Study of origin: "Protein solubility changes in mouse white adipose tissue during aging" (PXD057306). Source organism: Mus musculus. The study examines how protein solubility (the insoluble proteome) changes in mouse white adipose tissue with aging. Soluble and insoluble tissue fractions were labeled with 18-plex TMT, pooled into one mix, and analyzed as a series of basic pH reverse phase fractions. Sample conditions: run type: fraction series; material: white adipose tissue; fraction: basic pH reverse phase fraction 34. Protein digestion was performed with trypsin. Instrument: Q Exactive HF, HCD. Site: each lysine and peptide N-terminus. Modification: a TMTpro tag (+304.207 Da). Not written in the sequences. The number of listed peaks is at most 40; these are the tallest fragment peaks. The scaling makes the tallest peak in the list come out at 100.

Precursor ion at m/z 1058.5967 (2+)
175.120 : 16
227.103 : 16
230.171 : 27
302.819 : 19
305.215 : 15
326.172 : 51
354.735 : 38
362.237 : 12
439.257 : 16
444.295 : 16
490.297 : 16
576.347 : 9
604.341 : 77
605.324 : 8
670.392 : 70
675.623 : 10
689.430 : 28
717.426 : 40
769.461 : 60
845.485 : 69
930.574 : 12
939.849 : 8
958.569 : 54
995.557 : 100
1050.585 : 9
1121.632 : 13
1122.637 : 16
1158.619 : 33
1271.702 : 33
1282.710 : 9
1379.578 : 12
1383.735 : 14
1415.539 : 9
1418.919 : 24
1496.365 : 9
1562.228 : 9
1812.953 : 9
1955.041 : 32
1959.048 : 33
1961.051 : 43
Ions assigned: 995.557 (y(9)); 604.341 (b(3)); 670.392 (y(6)); 845.485 (b(5)); 769.461 (y(7)); 958.569 (b(6)); 326.172 (internal-PEV); 717.426 (b(4)); 1271.702 (y(11)); 1158.619 (y(10)); 689.430 (a(4)); 490.297 (b(2)); 444.295 (y(4)); 1122.637 (b(7) isotope); 175.120 (y(1)); 227.103 (internal-PE); 439.257 (internal-PEVL); 305.215 (cleaved tag); 1121.632 (b(7)); 930.574 (a(6)); 362.237 (b(1)); 576.347 (a(3))
Interpretation: GQNIQLYPEVPEVLGR [99%]
Modified residues: only the fixed ones
Monoisotopic mass: 2115.1649 Da
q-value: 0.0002